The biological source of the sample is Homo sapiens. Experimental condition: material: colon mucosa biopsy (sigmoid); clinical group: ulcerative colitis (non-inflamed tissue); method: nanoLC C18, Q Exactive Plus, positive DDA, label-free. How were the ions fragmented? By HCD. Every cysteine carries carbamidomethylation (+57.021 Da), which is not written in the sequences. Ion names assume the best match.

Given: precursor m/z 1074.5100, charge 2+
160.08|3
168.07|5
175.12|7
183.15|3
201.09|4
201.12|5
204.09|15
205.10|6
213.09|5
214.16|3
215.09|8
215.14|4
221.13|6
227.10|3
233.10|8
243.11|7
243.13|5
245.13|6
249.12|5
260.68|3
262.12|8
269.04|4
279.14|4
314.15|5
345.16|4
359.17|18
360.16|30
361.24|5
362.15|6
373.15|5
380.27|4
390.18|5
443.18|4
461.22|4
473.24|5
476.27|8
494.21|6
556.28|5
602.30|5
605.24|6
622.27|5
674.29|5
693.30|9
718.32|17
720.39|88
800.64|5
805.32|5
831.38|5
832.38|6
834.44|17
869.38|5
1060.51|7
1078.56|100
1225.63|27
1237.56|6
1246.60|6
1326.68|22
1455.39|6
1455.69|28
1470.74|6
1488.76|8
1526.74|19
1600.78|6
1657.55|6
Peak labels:
y3: 361.24
y4: 476.27
y6: 720.39
y7: 834.44
y9: 1078.56
y10: 1225.63
y11: 1326.68
y13: 1526.74
b2: 233.10
b4: 494.21
b5: 622.27
b6: 693.30
b2-H2O: 215.09
b3-H2O: 362.15
b5-NH3: 605.24
b7-NH3: 805.32
a2: 205.10
int AE: 201.09
int LT: 215.14
int TF-CO: 221.13
int NQ: 243.11
int FP: 245.13
int TF: 249.12
int FN: 262.12
int NQA: 314.15
int PFN: 359.17
int PFD: 360.16
int FNQ: 390.18
int FNQA: 461.22
int PFDL: 473.24
int PFNPFD: 718.32
Matches: {"MTFNQAETFPFNPFDLTK": "almost certain"}
Mods: none
Explained intensity: 70%
Cleavages seen: 11 of 17
Protein: Catalase (CAT, P04040)
Organism: Homo sapiens
Residues whose order the peaks leave open: M1-T2, F3-N4, P10-F11, P13-F14, L16-K18